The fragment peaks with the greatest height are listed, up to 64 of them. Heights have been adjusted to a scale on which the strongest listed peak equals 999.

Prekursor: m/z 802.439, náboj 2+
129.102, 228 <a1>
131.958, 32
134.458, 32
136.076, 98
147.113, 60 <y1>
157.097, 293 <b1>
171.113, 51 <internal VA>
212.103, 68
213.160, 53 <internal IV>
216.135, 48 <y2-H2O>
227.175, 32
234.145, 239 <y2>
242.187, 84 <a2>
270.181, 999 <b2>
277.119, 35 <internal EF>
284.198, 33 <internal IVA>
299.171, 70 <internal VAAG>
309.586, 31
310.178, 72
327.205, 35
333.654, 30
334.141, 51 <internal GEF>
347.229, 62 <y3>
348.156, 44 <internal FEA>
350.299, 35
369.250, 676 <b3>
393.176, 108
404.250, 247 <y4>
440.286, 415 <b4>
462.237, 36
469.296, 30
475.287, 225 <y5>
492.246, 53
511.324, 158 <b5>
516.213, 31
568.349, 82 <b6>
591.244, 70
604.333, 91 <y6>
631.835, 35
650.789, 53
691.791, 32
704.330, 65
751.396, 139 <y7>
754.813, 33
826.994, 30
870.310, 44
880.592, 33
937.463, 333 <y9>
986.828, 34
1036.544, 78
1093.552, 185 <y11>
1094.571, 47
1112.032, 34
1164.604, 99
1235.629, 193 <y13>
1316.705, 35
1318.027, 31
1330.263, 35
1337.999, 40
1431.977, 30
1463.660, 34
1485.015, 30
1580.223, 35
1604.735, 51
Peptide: [+43.0058]-LIVAAGVGEFEAGISK (confident)
Modifications: carbamylation on the N-terminus; Monoisotopic mass: 1602.8617 Da; Share of listed intensity explained: 75%; Bonds covered: 14 of 15; Neutral mass: 1602.863 Da

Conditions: Sampled organism(s): Homo sapiens. Recorded for this sample: clinical group: histologically normal; time: adult; material: monocytes; extract: basic reversed-phase peptide fractionation; method: basic reversed-phase fractionation, LTQ Orbitrap Elite; fraction: 22. Ions fragmented via HCD.